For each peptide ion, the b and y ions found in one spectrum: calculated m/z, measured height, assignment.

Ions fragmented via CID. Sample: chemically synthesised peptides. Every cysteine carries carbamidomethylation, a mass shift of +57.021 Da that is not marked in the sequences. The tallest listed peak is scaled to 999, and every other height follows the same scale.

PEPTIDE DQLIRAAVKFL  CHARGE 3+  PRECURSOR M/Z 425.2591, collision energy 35
• 132.1019 [10] <y1>
• 244.0928 [150] <b2>
• 279.1703 [10] <y2>
• 313.6847 [20] <b5^2>
• 349.2032 [20] <b6^2>
• 357.1768 [40] <b3>
• 384.7218 [50] <b7^2>
• 402.7581 [100] <y7^2>
• 407.2653 [30] <y3>
• 459.3002 [220] <y8^2>
• 506.3337 [80] <y4>
• 515.8422 [999] <y9^2>
• 571.8376 [60] <b10^2>
• 577.3708 [20] <y5>
• 648.4079 [20] <y6>

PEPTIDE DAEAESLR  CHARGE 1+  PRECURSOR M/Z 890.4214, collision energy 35
• 375.2350 [90] <y3>
• 575.3148 [300] <y5>
• 603.2256 [20] <b6>
• 704.3574 [20] <y6>
• 775.3945 [999] <y7>

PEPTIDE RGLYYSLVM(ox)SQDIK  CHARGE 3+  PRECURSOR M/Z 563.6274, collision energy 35
• 260.1969 [130] <y2>
• 327.2139 [30] <b3>
• 369.1786 [160] <y6^2>
• 370.6899 [60] <b6^2>
• 375.2238 [150] <y3>
• 418.7128 [509] <y7^2>
• 427.2320 [190] <b7^2>
• 475.2548 [130] <y8^2>
• 476.7662 [829] <b8^2>
• 490.2773 [70] <b4>
• 503.2824 [120] <y4>
• 518.7708 [110] <y9^2>
• 550.2839 [450] <b9^2>
• 590.3144 [450] <y5>
• 593.7999 [150] <b10^2>
• 600.3025 [20] <y10^2>
• 653.3406 [130] <b5>
• 657.8292 [190] <b11^2>
• 681.8341 [10] <y11^2>
• 715.3427 [410] <b12^2>
• 737.3498 [999] <y6>
• 738.3762 [350] <y12^2>
• 740.3726 [230] <b6>
• 771.8847 [869] <b13^2>
• 836.4182 [430] <y7>
• 853.4567 [629] <b7>
• 949.5023 [30] <y8>
• 952.5251 [150] <b8>
• 1036.5343 [10] <y9>
• 1099.5604 [20] <b9>

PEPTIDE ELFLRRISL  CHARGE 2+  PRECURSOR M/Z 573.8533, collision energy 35
• 219.1339 [70] <y2>
• 243.1339 [50] <b2>
• 322.7137 [10] <y5^2>
• 379.2558 [20] <y6^2>
• 390.2024 [40] <b3>
• 408.2480 [210] <b6^2>
• 452.7900 [290] <y7^2>
• 464.7900 [70] <b7^2>
• 488.3191 [110] <y4>
• 508.3060 [569] <b8^2>
• 509.3320 [999] <y8^2>
• 659.3875 [40] <b5>

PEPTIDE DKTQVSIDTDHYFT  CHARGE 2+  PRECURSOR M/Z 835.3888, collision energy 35
• 244.1292 [10] <b2>
• 345.1768 [20] <b3>
• 444.2271 [20] <b8^2>
• 473.2354 [30] <b4>
• 494.7509 [10] <b9^2>
• 552.2644 [20] <b10^2>
• 567.2562 [10] <y4>
• 572.3038 [130] <b5>
• 659.3359 [50] <b6>
• 682.2831 [30] <y5>
• 702.3255 [90] <b12^2>
• 713.8279 [20] <y12^2>
• 772.4199 [160] <b7>
• 775.8597 [999] <b13^2>
• 777.8754 [270] <y13^2>
• 783.3308 [170] <y6>
• 887.4469 [140] <b8>
• 898.3577 [170] <y7>
• 1011.4418 [60] <y8>
• 1098.4739 [370] <y9>
• 1197.5422 [100] <y10>
• 1325.6008 [30] <y11>
• 1426.6486 [90] <y12>

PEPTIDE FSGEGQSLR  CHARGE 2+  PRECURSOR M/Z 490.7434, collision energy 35
• 175.1190 [60] <y1>
• 235.1077 [380] <b2>
• 288.2030 [60] <y2>
• 292.1292 [20] <b3>
• 373.6932 [110] <y7^2>
• 375.2350 [290] <y3>
• 417.2092 [150] <y8^2>
• 421.1718 [220] <b4>
• 478.1932 [30] <b5>
• 503.2936 [100] <y4>
• 560.3151 [719] <y5>
• 606.2518 [50] <b6>
• 689.3577 [120] <y6>
• 746.3792 [999] <y7>
• 806.3679 [30] <b8>
• 833.4112 [180] <y8>

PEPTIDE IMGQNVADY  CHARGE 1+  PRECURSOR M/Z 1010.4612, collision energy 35
• 368.1452 [10] <y3>
• 430.2119 [20] <b4>
• 544.2548 [40] <b5>
• 581.2566 [50] <y5>
• 643.3232 [350] <b6>
• 709.3151 [10] <y6>
• 714.3604 [220] <b7>
• 766.3366 [80] <y7>
• 829.3873 [999] <b8>
• 897.3771 [30] <y8>